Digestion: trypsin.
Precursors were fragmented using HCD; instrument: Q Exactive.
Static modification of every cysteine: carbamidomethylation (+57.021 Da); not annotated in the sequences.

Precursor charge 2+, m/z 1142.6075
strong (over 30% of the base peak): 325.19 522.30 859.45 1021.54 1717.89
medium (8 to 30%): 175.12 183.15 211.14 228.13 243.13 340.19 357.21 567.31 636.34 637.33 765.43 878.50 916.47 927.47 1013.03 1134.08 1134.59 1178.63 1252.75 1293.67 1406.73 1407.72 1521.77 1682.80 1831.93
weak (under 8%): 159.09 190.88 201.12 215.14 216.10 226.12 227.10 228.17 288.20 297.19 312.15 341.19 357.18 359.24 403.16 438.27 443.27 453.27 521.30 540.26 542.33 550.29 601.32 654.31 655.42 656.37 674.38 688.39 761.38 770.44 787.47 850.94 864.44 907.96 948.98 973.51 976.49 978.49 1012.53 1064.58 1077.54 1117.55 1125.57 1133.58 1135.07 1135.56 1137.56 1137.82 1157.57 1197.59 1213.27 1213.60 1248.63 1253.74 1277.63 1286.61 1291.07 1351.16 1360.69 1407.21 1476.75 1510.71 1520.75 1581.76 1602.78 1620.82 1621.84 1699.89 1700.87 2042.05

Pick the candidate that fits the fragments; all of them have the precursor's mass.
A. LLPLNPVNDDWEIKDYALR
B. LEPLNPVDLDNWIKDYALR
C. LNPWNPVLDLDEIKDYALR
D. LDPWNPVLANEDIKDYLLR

Best fit: B
How many b and y ions does each candidate match? 8 for A, 24 for B, 10 for C and 2 for D.

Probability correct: 0.99
Assignments:
- 159.09: imm W
- 175.12: y(1)
- 183.15: int(PL-CO)
- 211.14: int(PL)
- 215.14: a(2)
- 227.10: int(EP)
- 228.13: int(LN)
- 243.13: b(2)
- 288.20: y(2)
- 312.15: int(PVD)
- 325.19: int(PLN)
- 340.19: b(3)
- 357.21: int(IKD)
- 359.24: y(3)
- 453.27: b(4)
- 521.30: int(PLNPV)
- 522.30: y(4)
- 540.26: int(PVDLD)
- 550.29: b(5)-NH3
- 567.31: b(5)
- 636.34: int(PLNPVD)
- 637.33: y(5)
- 654.31: int(PVDLDN)
- 761.38: y(12)^2
- 765.43: y(6)
- 850.94: y(14)-NH3^2
- 859.45: y(14)^2
- 878.50: y(7)
- 907.96: y(15)-NH3^2
- 916.47: y(15)^2
- 1012.53: y(17)-H2O^2
- 1013.03: y(17)-NH3^2
- 1021.54: y(17)^2
- 1064.58: y(8)
- 1077.54: y(18)-NH3^2
- 1133.58: precursor-H2O^2
- 1134.08: precursor-NH3^2
- 1134.59: precursor-NH3^2+i
- 1178.63: y(9)
- 1293.67: y(10)
- 1406.73: y(11)
- 1521.77: y(12)
- 1620.82: y(13)
- 1699.89: y(14)-H2O
- 1700.87: y(14)-NH3
- 1717.89: y(14)
- 1831.93: y(15)
- 2042.05: y(17)